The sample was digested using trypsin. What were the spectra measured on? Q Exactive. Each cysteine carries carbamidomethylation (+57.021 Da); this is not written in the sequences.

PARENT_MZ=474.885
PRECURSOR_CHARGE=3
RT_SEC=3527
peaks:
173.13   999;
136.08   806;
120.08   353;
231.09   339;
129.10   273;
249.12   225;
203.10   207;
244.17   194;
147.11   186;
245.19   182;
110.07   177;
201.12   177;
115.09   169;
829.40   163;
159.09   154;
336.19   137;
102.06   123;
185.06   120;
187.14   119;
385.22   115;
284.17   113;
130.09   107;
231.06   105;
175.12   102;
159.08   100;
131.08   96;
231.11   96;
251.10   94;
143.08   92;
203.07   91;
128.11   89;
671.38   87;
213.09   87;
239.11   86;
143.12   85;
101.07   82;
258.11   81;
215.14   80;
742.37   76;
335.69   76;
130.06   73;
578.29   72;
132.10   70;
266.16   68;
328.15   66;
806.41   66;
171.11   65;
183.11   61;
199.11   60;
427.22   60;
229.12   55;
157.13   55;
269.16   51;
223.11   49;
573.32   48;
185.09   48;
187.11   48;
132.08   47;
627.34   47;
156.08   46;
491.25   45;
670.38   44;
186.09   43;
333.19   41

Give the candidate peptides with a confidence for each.
SIDDYSDEITHK (prob. 99%)

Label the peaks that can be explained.
173.13 (a2), 136.08 (Imm-Y), 129.10 (y1-H2O), 147.11 (y1), 110.07 (Imm-H), 201.12 (b2), 829.40 (y7), 102.06 (Imm-E), 385.22 (y3), 284.17 (y2), 130.09 (y1-NH3), 742.37 (y6), 266.16 (y2-H2O), 183.11 (b2-H2O), 627.34 (y5)